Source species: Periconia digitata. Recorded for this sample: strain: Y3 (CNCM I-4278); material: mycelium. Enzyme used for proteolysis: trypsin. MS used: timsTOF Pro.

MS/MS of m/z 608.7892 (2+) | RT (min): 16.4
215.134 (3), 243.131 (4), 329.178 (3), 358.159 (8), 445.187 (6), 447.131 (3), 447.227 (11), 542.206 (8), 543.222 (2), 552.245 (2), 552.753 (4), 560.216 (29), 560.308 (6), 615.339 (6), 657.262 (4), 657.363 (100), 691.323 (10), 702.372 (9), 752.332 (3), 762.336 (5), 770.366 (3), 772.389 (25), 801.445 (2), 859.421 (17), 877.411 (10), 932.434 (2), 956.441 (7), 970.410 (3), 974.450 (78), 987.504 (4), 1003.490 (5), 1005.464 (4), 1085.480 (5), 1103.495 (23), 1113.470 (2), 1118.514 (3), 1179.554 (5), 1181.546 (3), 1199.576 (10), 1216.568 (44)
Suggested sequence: LEDSDPLSQGR - 0.99
Modified residues: none; Formula: C49H81N15O21; Intensity explained: 81%; Observed mass: 1215.564 Da
What each peak is: 215.13 = a2; 243.13 = b2; 329.18 = internal-LSQ; 358.16 = b3; 445.19 = b4; 447.13 = internal-EDSD; 447.23 = y4; 542.21 = b5-H2O; 552.25 = y10²⁺; 560.22 = b5; 560.31 = y5; 657.26 = b6; 657.36 = y6; 752.33 = b7-H2O; 770.37 = b7; 772.39 = y7; 859.42 = y8; 956.44 = y9-H2O; 974.45 = y9; 1085.48 = y10-H2O; 1103.50 = y10; 1216.57 = prec